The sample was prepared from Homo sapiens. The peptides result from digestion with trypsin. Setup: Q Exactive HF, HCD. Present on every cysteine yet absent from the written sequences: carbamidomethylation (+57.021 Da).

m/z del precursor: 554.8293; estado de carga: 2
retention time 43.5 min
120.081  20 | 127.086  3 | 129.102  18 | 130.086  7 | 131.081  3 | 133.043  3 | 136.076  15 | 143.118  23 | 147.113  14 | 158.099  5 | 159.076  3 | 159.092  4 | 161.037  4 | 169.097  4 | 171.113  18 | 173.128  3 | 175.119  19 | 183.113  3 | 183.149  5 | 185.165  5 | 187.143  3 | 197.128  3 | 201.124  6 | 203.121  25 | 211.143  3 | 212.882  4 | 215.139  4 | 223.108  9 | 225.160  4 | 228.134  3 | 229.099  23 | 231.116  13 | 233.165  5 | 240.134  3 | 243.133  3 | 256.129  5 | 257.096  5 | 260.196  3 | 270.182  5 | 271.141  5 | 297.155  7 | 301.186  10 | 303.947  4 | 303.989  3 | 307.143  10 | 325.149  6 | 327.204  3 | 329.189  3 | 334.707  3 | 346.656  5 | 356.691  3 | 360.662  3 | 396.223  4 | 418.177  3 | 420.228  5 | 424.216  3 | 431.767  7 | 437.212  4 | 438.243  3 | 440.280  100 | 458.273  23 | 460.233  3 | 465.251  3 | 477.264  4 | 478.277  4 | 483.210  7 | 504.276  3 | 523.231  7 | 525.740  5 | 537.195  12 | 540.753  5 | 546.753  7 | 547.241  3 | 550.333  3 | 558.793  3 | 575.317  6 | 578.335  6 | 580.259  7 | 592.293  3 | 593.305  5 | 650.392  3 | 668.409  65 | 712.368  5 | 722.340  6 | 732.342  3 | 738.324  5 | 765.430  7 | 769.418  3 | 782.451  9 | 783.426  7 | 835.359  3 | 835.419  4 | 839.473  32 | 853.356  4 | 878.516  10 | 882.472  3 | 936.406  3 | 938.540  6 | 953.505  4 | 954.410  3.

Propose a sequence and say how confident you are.
GLVGNPLPSVR
ID confidence: almost certain, 99%

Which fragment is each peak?
y1 +R	175.119
y4 +PSV	458.273
y6 +PL	668.409
y6^2	334.707
y7 +N	782.451
y8 +G	839.473
y9 +V	938.540
b2 +GL	171.113
b3 +V	270.182
b4 +G	327.204
y6-18	650.392
y7-17	765.430
b5-17	424.216
a2	143.118
int. VGN	271.141

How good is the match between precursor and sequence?
A theoretical m/z of 554.8273 puts the error at +3.6 ppm.